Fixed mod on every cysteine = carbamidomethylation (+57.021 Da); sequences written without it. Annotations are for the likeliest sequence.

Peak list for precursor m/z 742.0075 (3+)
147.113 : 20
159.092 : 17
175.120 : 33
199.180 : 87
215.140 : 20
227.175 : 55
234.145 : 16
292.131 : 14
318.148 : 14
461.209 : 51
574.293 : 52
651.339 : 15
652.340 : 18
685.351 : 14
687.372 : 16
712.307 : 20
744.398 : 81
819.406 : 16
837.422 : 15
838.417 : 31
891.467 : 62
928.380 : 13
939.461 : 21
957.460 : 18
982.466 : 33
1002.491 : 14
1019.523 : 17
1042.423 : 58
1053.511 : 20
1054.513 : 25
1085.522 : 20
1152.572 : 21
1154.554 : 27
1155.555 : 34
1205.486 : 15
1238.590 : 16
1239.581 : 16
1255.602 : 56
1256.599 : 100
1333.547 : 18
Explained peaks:
- 744.398: y7
- 891.467: y8
- 1042.423: b10
- 574.293: y5
- 461.209: y4
- 175.120: y1
- 712.307: b6
- 1333.547: b12
- 1019.523: y9
- 687.372: y6
- 1205.486: b11
- 1002.491: y9-17
- 928.380: b8
Shortlist: {"HLCTEASEGGYQFGIIGNDR": 0.99}
Mods: only the fixed ones | Elemental formula: C94H142N28O33S | Precursor error: -0.4 ppm | Matched intensity: 37% | Backbone bonds with an ion: 10 of 19 | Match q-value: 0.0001 | Order not fixed by the main ion series: H1-A6, S7-E8, G17-D19

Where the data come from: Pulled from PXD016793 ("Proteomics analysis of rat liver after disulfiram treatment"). Source species: Rattus norvegicus. Proteolysis was carried out with trypsin. Acquisition details: instrument Q Exactive, fragmentation HCD.